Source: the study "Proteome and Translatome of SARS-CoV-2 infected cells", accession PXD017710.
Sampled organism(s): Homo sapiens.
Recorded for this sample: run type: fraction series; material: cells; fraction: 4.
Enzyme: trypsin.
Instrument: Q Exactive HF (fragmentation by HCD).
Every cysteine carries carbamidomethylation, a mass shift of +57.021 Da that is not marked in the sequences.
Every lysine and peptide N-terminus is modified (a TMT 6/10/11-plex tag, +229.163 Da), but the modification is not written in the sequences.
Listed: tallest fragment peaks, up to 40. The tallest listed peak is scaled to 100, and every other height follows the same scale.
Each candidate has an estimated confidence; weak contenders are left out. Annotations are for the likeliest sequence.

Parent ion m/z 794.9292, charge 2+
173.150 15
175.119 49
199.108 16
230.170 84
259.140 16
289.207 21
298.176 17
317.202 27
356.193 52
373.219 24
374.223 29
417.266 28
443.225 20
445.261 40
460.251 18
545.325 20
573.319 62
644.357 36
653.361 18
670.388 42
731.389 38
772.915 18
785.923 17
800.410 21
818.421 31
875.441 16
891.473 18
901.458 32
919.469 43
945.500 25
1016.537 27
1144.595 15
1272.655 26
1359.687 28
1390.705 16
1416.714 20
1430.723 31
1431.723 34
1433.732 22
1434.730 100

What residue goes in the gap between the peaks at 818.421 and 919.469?
The difference is 101.048, which corresponds to threonine (T), residue mass 101.048.

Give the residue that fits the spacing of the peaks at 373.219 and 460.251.
The distance between the peaks is 87.032, which fits the residue mass of serine (S), 87.032.

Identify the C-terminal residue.
It is arginine (R).

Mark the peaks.
175.119 y1 +R, 373.219 y3 +PT, 460.251 y4 +S, 670.388 y6 +PL, 945.500 y9 +SST, 1144.595 y11 +QA, 1272.655 y13 +GA, 317.202 b1 +S, 374.223 b2 +G, 445.261 b3 +A, 573.319 b4 +Q, 644.357 b5 +A, 731.389 b6 +S, 818.421 b7 +S, 919.469 b8 +T, 259.140 y2-NH3, 356.193 y3-NH3, 443.225 y4-NH3, 653.361 y6-NH3, 800.410 b7-H2O, 901.458 b8-H2O, 289.207 a1, 417.266 a3, 545.325 a4, 891.473 a8, 785.923 precursor-H2O++, 199.108 int TP, 298.176 int PLS, 230.170 tag ion

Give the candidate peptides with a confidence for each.
SGAQASSTPLSPTR
Match probability: 0.99
Runners-up: n/a

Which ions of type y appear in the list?
y1, y3, y4, y6, y9, y11 and y13.

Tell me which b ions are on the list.
b1, b2, b3, b4, b5, b6, b7 and b8.

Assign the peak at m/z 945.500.
The annotation at m/z 945.500 is y9, which stands for the last 9 residues (SSTPLSPTR), charge 1+.

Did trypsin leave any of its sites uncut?
It has none.